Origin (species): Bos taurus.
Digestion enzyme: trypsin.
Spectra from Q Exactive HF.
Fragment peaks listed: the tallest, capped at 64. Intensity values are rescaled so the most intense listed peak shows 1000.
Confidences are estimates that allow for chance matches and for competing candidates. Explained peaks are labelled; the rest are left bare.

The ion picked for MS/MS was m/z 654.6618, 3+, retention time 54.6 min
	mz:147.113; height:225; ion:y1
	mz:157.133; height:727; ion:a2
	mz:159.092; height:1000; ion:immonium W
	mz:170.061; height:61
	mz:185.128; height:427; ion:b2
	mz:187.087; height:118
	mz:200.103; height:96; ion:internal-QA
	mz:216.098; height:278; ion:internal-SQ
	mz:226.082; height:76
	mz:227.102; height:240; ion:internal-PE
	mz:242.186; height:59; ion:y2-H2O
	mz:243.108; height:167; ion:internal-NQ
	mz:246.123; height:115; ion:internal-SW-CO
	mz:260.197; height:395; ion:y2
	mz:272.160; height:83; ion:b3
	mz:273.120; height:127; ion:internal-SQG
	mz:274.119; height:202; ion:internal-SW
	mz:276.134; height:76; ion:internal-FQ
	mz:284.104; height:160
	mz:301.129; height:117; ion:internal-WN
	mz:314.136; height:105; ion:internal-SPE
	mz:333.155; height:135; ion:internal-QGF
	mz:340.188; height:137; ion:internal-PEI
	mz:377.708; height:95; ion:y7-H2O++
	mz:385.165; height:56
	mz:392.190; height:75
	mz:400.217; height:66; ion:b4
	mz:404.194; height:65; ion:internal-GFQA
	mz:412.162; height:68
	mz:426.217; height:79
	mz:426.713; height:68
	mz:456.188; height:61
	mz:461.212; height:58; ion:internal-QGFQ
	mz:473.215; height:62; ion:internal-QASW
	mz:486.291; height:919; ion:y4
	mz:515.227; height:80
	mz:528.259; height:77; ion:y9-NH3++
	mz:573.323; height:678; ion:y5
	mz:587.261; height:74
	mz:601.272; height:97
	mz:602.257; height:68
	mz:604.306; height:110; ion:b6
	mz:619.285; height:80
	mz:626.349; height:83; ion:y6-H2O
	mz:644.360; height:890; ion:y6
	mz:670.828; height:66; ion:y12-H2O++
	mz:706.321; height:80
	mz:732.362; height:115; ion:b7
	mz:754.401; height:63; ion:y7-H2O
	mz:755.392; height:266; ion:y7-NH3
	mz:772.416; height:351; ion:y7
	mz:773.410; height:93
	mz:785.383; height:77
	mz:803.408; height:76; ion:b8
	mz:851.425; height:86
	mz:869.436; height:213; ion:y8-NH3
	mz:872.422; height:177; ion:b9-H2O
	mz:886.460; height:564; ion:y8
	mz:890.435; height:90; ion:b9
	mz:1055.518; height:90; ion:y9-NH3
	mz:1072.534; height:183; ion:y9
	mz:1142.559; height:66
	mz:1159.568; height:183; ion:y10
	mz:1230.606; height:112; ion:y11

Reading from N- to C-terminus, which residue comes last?
Lysine [K].

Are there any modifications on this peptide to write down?
No, nothing to report.

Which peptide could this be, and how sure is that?
ALSQGFQASWNQASPEIK, 0.99

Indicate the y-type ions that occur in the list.
y1, y2, y4, y5, y6, y7, y8, y9, y10 and y11.